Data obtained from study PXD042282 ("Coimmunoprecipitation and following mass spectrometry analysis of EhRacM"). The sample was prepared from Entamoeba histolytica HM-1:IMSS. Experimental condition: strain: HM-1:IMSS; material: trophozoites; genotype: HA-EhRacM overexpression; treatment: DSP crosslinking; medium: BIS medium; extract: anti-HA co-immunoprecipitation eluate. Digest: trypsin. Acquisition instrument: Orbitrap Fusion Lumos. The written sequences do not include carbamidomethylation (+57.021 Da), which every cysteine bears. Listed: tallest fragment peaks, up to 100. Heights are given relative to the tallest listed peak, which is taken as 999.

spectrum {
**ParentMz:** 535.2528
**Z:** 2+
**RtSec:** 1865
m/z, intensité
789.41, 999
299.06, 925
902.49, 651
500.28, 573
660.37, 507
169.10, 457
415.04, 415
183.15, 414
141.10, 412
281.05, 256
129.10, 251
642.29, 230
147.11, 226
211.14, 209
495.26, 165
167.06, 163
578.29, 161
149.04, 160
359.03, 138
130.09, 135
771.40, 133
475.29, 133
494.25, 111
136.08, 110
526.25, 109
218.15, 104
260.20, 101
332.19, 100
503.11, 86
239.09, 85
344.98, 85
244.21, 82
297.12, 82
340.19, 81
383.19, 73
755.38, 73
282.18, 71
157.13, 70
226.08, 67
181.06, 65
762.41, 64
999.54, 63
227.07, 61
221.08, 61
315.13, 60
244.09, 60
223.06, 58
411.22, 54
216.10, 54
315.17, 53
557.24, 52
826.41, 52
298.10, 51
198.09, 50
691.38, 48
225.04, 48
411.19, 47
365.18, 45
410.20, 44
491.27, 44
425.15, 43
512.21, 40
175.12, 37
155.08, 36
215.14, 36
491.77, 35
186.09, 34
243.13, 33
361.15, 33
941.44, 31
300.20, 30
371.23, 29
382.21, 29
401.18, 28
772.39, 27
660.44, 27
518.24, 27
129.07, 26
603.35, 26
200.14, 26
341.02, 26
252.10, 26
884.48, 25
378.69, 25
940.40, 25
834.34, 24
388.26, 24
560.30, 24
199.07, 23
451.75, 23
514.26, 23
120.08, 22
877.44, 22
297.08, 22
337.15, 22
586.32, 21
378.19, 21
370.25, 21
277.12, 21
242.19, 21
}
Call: QDAIM[+15.9949]YNAK
Probability correct: 0.99
Elemental formula: C45H72N12O16S; Monoisotopic mass: 1068.4910 Da; Intensity explained: 23%; Backbone bonds with an ion: 8 of 8; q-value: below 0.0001; Source protein: Coatomer subunit beta' (EHI_004590, A0A8U0WQ02); Protein positions: 317-325
Peak identities: 129.10 y1-H2O | 642.29 y5 | 147.11 y1 | 495.26 y4 | 578.29 y5-CH4SO | 130.09 y1-NH3 | 136.08 immonium Y | 526.25 precursor-H2O 2+ | 218.15 y2 | 332.19 y3 | 297.12 b3-H2O | 755.38 y6 | 226.08 b2-H2O | 762.41 y7-CH4SO | 227.07 b2-NH3 | 315.13 b3 | 244.09 b2 | 216.10 a2 | 315.17 y3-NH3 | 557.24 b5-H2O | 826.41 y7 | 298.10 b3-NH3 | 691.38 y6-CH4SO | 411.19 b4-NH3 | 410.20 b4-H2O | 941.44 y8 | 200.14 y2-H2O | 834.34 b7-H2O | 877.44 y8-CH4SO | 378.19 y6 2+
Looks chimeric with: APIEGQSQLK [z=2] - 169.10 b2 | 260.20 y2 | 282.18 b3 | 388.26 y3 | 411.22 b4 | 475.29 y4 | 603.35 y5 | 660.37 y6 | 789.41 y7 | 902.49 y8 | 999.54 y9